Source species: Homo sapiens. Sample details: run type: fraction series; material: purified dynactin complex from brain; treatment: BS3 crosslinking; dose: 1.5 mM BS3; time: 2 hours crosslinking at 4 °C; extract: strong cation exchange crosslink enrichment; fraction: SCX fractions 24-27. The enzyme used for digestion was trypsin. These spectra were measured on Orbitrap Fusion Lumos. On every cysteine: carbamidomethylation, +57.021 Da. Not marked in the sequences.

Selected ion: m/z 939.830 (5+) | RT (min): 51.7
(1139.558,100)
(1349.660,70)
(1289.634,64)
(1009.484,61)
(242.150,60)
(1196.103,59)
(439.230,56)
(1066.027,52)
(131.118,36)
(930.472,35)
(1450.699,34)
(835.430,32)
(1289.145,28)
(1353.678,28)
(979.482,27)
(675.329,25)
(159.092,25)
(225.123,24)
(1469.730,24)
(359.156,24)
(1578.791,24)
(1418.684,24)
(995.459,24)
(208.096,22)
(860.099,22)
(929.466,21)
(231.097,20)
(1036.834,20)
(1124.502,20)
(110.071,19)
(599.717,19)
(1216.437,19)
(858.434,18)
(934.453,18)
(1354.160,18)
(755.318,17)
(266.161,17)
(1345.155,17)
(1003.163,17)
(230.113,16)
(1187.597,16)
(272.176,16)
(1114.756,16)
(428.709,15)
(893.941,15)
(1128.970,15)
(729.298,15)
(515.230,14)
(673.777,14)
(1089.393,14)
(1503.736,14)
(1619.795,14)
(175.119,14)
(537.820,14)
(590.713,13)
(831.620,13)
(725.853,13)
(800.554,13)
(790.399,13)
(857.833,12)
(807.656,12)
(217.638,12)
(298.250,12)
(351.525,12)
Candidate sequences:
  LQSECHPDTCTQMTATEQWIFLCAAHKTPKECPAIDYTR | very high
Modifications: only the fixed ones | Explained intensity: 61% | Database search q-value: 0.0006 | Taxon: Homo sapiens | Observed mass: 4694.114 Da | Residues the ladder does not order: L1-Q2, S3-H6, P7-Q12, M13-T14, A15-Q18, P29-K30, P33-D36, Y37-T38
Ions assigned: y19²⁺ 1139.558, y11 1349.660, y17²⁺ 1009.484, b2 242.150, y20²⁺ 1196.103, y3 439.230, y18²⁺ 1066.027, y12 1450.699, y7 835.430, y21²⁺ 1289.145, y11²⁺ 675.329, imm W 159.092, b2-NH3 225.123, int(TEQ) 359.156, y13 1578.791, y8 995.459, y16²⁺ 929.466, int(TE) 231.097, y9 1124.502, imm H 110.071, y14²⁺ 858.434, b6 755.318, int(HK) 266.161, int(TQ) 230.113, y20-NH3²⁺ 1187.597, y15²⁺ 893.941, b12²⁺ 729.298, int(PKEC) 515.230, y25²⁺ 1503.736, y27²⁺ 1619.795, y1 175.119, y12²⁺ 725.853